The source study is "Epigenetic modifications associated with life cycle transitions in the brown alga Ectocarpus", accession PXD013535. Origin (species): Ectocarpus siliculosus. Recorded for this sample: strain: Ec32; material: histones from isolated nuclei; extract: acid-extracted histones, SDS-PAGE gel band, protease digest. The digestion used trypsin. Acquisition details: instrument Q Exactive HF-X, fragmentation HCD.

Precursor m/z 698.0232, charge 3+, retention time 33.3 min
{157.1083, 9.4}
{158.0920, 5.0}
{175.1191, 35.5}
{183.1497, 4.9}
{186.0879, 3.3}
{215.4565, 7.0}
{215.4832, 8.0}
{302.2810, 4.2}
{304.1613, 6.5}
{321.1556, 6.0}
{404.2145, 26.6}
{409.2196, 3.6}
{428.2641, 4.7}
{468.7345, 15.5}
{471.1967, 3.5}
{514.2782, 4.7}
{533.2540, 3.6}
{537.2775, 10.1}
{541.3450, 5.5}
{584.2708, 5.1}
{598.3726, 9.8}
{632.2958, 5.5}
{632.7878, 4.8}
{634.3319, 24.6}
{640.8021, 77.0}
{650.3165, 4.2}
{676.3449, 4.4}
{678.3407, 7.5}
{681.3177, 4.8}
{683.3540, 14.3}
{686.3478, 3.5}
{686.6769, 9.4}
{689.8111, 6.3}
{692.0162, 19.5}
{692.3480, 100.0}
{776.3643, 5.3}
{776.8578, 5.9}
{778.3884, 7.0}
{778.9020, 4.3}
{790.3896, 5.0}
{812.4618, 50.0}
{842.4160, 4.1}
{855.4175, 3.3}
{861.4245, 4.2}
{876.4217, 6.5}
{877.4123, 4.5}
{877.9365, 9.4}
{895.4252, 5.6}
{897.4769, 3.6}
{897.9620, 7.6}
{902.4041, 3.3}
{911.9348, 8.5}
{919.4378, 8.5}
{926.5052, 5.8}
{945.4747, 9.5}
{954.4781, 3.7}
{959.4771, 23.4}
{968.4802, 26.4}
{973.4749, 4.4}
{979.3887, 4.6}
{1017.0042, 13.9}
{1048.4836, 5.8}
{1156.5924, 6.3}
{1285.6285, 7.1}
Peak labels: y1 +R 175.1191, y3 +AY 409.2196, y4 +Q 537.2775, y6++ +NR 404.2145, y7++ +E 468.7345, y8++ +E 533.2540, y10++ +NT 640.8021, y13++ +GVD 776.3643, y15++ +SI 876.4217, y16++ +A 911.9348, y17++ +L 968.4802, b4 428.2641, b5 +I 541.3450, b6 +G 598.3726, b8 +VD 812.4618, b9 +N 926.5052, b10++ +T 514.2782, b11 +E 1156.5924, b12 +E 1285.6285, b14++ +NR 778.3884, b15++ +Q 842.4160, b16++ +A 877.9365, b17++ +Y 959.4771, y1-H2O 157.1083, y1-NH3 158.0920, y2-NH3 321.1556, y5-NH3 676.3449, y6-NH3 790.3896, y7-NH3 919.4378, y8-NH3 1048.4836, y10-NH3++ 632.2958, y11-NH3++ 689.8111, prec-H2O+++ 692.0162, prec-NH3+++ 692.3480
Sequence: RLASIGVDNTEENRQAYR (firm)
Molecular formula: C86H142N30O31
Theoretical neutral mass: 2091.0457 Da
Precursor mass error: +1.0 ppm
Bonds covered: 15 of 17
Source protein: Fructose-bisphosphate aldolase (FBA1, D7FNZ9)
Protein's organism: Ectocarpus siliculosus
Precursor neutral mass: 2091.048 Da
Order taken from the database: V7-D8, N13-R14